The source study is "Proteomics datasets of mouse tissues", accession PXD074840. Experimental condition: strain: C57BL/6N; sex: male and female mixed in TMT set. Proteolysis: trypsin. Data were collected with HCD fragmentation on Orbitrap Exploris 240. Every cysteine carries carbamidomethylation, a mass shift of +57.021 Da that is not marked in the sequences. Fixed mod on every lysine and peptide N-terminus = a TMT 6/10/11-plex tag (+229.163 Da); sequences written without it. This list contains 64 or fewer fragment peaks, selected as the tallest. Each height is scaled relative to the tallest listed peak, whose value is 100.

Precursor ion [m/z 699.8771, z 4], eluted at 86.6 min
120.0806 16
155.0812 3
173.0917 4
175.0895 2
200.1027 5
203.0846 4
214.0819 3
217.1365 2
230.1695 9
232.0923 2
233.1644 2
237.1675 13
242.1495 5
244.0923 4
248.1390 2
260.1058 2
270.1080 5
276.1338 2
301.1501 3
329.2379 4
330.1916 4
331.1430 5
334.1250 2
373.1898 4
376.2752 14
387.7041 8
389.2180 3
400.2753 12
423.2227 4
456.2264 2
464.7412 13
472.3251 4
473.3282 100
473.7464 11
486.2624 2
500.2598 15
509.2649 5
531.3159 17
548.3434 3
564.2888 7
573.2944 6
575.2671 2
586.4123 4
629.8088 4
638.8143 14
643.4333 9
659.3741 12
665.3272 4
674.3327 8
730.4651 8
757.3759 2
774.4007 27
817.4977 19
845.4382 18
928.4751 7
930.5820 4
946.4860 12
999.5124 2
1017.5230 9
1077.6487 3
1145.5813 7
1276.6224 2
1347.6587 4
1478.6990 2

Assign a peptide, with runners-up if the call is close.
VAMQDATAQMAMLQFISSGLPK
Confidence: near certain
Close rivals: none

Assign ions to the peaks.
376.2752 (y1), 473.3282 (y2), 237.1675 (y2 2+), 586.4123 (y3), 643.4333 (y4), 730.4651 (y5), 817.4977 (y6), 930.5820 (y7), 1077.6487 (y8), 329.2379 (b1), 400.2753 (b2), 531.3159 (b3), 659.3741 (b4), 774.4007 (b5), 845.4382 (b6), 946.4860 (b7), 1017.5230 (b8), 1145.5813 (b9), 1276.6224 (b10), 1347.6587 (b11), 1478.6990 (b12), 757.3759 (b5-NH3), 928.4751 (b7-H2O), 999.5124 (b8-H2O), 155.0812 (internal-AT-H2O), 173.0917 (internal-AT), 175.0895 (internal-AM-CO), 200.1027 (internal-AQ), 203.0846 (internal-AM), 214.0819 (internal-SSG-H2O), 232.0923 (internal-SSG), 242.1495 (internal-LQ), 244.0923 (internal-QD), 248.1390 (internal-QF-CO), 260.1058 (internal-MQ), 276.1338 (internal-QF), 301.1501 (internal-TAQ), 331.1430 (internal-AMQ), 334.1250 (internal-MAM), 373.1898 (internal-MLQ), 389.2180 (internal-LQF), 120.0806 (immonium F), 230.1695 (intact tag)

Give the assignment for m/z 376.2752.
The peak at m/z 376.2752 is assigned to y1, which represents the last residue (K), charge 1+.

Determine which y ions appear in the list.
y1, y2, y3, y4, y5, y6, y7 and y8.

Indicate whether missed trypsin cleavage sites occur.
None present.

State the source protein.
Aconitate hydratase, mitochondrial (Aco2, Q99KI0), residues 96 to 117.